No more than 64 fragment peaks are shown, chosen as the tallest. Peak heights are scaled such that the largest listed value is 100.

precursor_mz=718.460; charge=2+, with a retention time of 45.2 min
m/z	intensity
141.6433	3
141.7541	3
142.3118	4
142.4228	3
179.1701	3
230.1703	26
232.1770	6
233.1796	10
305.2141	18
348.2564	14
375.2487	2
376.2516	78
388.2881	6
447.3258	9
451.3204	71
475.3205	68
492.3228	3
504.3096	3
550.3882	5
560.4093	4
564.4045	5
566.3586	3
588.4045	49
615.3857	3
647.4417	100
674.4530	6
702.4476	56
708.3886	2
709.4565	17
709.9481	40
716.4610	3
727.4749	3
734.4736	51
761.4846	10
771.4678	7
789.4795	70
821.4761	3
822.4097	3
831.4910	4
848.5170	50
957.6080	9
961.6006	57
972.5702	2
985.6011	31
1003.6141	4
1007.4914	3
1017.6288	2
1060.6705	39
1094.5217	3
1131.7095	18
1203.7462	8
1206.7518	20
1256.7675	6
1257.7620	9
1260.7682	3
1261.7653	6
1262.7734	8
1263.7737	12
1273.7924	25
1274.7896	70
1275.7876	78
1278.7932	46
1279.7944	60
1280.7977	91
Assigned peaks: 451.3204 y1 | 550.3882 y2 | 647.4417 y3 | 734.4736 y4 | 848.5170 y5 | 961.6006 y6 | 1060.6705 y7 | 376.2516 b1 | 475.3205 b2 | 588.4045 b3 | 702.4476 b4 | 789.4795 b5 | 985.6011 b7 | 716.4610 y4-H2O | 831.4910 y5-NH3 | 771.4678 b5-H2O | 348.2564 a1 | 447.3258 a2 | 560.4093 a3 | 674.4530 a4 | 761.4846 a5 | 957.6080 a7 | 709.4565 precursor-H2O++ | 709.9481 precursor-NH3++ | 305.2141 intact tag
ID: (+304.21)-AVLNSPVK(+304.21) (99%)
Molecular formula: C53[13C]14H116N12[15N]4O17 | Explained intensity: 60% | Bonds covered: 7 of 7 | Protein: SEC24 homolog C, COPII coat complex component (Sec24c, G3X972) | Location: 860-867 | Organism: Mus musculus | Observed mass: 1434.905 Da

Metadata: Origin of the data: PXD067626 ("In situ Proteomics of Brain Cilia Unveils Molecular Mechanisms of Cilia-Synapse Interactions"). The sample was obtained from Mus musculus. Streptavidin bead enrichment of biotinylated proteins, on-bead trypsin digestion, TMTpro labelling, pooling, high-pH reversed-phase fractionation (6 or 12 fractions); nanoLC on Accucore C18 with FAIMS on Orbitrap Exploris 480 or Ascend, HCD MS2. Sample details: extract: streptavidin-enriched biotinylated proteins; fraction: fraction 9. The peptides come from proteins digested with trypsin. Peptide fragmentation: HCD.